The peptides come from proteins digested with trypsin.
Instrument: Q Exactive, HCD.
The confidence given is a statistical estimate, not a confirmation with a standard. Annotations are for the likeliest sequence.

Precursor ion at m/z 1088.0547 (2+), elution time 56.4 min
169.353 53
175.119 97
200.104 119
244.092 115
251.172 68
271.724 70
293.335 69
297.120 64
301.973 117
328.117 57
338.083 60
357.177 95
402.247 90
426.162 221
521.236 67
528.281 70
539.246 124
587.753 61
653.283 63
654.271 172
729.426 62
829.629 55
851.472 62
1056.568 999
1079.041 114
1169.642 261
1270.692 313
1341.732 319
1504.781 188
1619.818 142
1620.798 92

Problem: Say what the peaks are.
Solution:
175.119: y1 +R
402.247: y3 +QV
729.426: y6 +VVE
1056.568: y9 +PTE
1169.642: y10 +L
1270.692: y11 +T
1341.732: y12 +A
1504.781: y13 +Y
1619.818: y14 +D
200.104: b2 +QA
297.120: b3-NH3
426.162: b4-NH3
539.246: b5-NH3
653.283: b6-H2O
654.271: b6-NH3
1079.041: precursor-H2O++
244.092: int(NE)
357.177: int(NEL)

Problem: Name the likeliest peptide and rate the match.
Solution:
#1 QANELDYATLPTEVVEQVR [confident, 99%]

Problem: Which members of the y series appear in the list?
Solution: y1, y3, y6, y9, y10, y11, y12, y13 and y14.